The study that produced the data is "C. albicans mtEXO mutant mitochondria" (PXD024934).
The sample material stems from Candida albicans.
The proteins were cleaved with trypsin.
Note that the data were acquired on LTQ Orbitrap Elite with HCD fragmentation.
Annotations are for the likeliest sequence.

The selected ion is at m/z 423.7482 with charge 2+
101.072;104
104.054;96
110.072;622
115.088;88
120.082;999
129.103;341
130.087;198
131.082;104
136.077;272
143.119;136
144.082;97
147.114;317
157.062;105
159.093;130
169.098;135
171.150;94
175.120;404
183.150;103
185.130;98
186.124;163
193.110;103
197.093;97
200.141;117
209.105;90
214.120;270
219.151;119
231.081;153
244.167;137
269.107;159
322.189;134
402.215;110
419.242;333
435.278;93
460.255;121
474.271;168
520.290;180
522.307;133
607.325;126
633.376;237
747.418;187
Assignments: 120.082 is immonium F, 175.120 is y1, 186.124 is a2, 197.093 is b2-NH3, 214.120 is b2, 322.189 is y2, 402.215 is y3-NH3, 419.242 is y3, 520.290 is y4, 633.376 is y5, 747.418 is y6
Putative peptide: VNLTPFR
P(correct): 0.99
Lower-ranked matches: none found
PTMs: none
Precursor mass error: +7.0 ppm
Matched intensity: 41%
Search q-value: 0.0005
From protein: Rab GTPase-binding protein (SRO77, Q59RK1)
Residues: 164-170
Species: Candida albicans
Observed mass: 845.482 Da